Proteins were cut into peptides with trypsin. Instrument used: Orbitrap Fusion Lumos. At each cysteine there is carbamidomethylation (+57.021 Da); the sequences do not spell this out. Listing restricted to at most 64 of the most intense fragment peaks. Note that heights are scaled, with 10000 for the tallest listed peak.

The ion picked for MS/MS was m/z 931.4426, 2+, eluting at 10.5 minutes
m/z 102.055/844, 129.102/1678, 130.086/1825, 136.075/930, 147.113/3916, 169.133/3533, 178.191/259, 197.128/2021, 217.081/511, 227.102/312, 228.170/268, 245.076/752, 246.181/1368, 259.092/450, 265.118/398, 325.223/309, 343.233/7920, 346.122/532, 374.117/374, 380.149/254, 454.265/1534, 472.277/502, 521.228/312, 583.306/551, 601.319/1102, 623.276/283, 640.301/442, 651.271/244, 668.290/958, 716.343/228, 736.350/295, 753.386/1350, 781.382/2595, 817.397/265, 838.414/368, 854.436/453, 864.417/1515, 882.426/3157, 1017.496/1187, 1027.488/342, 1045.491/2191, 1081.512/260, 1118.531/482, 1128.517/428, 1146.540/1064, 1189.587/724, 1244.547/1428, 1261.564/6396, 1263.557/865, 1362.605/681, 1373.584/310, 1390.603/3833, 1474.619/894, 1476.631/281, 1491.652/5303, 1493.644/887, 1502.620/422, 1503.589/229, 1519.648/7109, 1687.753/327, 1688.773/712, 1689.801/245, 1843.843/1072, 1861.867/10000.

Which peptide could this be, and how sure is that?
RGFCFITYTDEEPVK (high)

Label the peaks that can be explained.
precursor at 1861.867, y3 at 343.233, b12 at 1519.648, b10 at 1261.564, a12 at 1491.652, y1 at 147.113, b11 at 1390.603, internal PV-CO at 169.133, b7 at 882.426, b6 at 781.382, b8 at 1045.491, internal PV at 197.128, y1-NH3 at 130.086, y1-H2O at 129.102, y4-H2O at 454.265, b7-H2O at 864.417, b10-NH3 at 1244.547, y2 at 246.181, a6 at 753.386, a8 at 1017.496, y5 at 601.319, b9 at 1146.540, b5 at 668.290, Imm-Y at 136.075, Imm-E at 102.055, internal DE at 245.076, a11 at 1362.605, y5-H2O at 583.306, internal TDE at 346.122, internal TD at 217.081, y4 at 472.277, a7 at 854.436, internal EE at 259.092, a5 at 640.301, b9-H2O at 1128.517, b12-NH3 at 1502.620, internal TY at 265.118, internal DEE at 374.117, b8-H2O at 1027.488, y14-H2O at 1687.753, internal EP at 227.102, b4 at 521.228, b11-NH3 at 1373.584, y3-H2O at 325.223, y2-H2O at 228.170, y7 at 817.397, y9 at 1081.512, b5-NH3 at 651.271, y6 at 716.343

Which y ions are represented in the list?
y1, y2, y3, y4, y5, y6, y7 and y9.

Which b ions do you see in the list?
b4, b5, b6, b7, b8, b9, b10, b11 and b12.

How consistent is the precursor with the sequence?
The theoretical value, m/z 931.4431, yields a relative error of -0.5 ppm.